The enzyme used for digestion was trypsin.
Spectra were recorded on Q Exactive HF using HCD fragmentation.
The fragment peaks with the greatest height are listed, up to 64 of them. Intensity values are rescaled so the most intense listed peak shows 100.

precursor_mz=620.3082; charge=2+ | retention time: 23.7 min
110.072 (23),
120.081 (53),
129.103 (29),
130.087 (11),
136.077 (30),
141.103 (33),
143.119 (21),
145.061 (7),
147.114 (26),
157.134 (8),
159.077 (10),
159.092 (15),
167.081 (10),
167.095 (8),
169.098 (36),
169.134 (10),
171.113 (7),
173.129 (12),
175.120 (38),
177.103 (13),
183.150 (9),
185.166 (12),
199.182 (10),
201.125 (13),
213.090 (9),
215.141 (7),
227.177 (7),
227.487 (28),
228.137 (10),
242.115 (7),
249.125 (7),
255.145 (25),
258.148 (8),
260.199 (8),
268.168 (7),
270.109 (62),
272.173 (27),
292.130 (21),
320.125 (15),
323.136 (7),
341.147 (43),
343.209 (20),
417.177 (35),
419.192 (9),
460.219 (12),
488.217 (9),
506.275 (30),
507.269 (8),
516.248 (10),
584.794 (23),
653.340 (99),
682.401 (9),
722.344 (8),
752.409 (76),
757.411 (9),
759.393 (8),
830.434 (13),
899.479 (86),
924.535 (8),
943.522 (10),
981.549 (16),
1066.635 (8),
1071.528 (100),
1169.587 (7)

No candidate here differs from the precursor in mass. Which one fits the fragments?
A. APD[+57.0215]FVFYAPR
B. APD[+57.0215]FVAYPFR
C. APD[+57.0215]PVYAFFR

A, that is, APD[+57.0215]FVFYAPR.

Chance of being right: 0.90
Assigned peaks: y(8) = 1071.528, y(5) = 653.340, y(7) = 899.479, y(6) = 752.409, int. PD[+57.0215] = 270.109, immonium F = 120.081, b(3) = 341.147, y(1) = 175.120, b(2) = 169.098, int. PD[+57.0215]F = 417.177, a(2) = 141.103, y(4) = 506.275, immonium Y = 136.077, y(2) = 272.173, y(2)-NH3 = 255.145, y(9)^2 = 584.794, int. D[+57.0215]F-CO = 292.130, y(3) = 343.209, int. D[+57.0215]F = 320.125, a(4) = 460.219, int. PD[+57.0215]FV = 516.248, b(4) = 488.217, int. D[+57.0215]FV = 419.192, b(3)-H2O = 323.136, int. PD[+57.0215]-CO = 242.115